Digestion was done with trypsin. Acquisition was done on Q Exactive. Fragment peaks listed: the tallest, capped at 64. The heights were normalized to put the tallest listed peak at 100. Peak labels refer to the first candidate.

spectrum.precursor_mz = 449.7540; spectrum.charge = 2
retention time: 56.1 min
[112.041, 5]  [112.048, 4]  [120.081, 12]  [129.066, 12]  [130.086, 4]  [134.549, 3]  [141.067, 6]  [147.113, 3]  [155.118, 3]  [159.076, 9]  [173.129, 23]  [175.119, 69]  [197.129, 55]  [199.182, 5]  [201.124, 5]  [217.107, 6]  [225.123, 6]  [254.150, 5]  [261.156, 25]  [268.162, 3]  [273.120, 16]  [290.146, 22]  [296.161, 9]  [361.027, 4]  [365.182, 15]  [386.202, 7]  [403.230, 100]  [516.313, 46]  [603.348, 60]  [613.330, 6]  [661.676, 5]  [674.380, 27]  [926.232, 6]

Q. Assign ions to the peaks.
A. b1 at 112.041, int AS-H2O at 141.067, int AS at 159.076, int SI-CO at 173.129, y1 at 175.119, a2 at 197.129, int SI at 201.124, b2 at 225.123, a3 at 268.162, y2-NH3 at 273.120, y2 at 290.146, b3 at 296.161, b4-H2O at 365.182, y3-NH3 at 386.202, y3 at 403.230, y4 at 516.313, y5 at 603.348, y6 at 674.380

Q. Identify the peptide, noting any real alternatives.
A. (-17.03)-QIASIIDR, probability 0.99